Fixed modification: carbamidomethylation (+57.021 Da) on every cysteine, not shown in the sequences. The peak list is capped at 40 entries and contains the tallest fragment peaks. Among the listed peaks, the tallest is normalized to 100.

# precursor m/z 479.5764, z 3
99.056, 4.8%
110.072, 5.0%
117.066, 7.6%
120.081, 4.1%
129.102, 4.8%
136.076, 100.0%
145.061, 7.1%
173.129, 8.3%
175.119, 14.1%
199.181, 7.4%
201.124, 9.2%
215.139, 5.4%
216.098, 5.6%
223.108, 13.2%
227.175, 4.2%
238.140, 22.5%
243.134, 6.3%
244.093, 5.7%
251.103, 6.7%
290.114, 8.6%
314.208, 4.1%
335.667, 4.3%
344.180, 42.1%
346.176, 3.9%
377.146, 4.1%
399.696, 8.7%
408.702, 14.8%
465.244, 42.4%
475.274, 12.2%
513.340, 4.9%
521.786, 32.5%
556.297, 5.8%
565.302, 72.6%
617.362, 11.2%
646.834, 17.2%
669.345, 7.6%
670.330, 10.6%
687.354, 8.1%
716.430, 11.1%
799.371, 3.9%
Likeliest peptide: GSYSLIEPDGSRR, 0.99
PTMs: none
Molecular formula: C60H97N19O22
Calculated monoisotopic mass: 1435.7056 Da
Mass error: +1.3 ppm
Matched intensity: 89%
Bonds covered: 8 of 12
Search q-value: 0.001
Protein's organism: Drosophila melanogaster
Precursor neutral mass: 1435.707 Da
Fragment assignments: 175.12 y1; 475.27 y4; 238.14 y4(2+); 687.35 y6; 344.18 y6(2+); 408.70 y7(2+); 465.24 y8(2+); 521.79 y9(2+); 565.30 y10(2+); 646.83 y11(2+); 145.06 b2; 669.35 y6-H2O; 670.33 y6-NH3; 335.67 y6-NH3(2+); 799.37 y7-NH3; 399.70 y7-H2O(2+); 556.30 y10-H2O(2+); 290.11 b3-H2O; 377.15 b4-H2O; 117.07 a2; 173.13 internal SL-CO; 199.18 internal LI-CO; 201.12 internal SL; 215.14 internal IE-CO; 223.11 internal SY-CO; 227.18 internal LI; 243.13 internal IE; 251.10 internal SY; 314.21 internal SLI; 136.08 immonium Y

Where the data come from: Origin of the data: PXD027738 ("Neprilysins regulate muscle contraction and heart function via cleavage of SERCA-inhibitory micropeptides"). The sample is from Drosophila melanogaster. Enzyme: trypsin. Spectrometer: Q Exactive.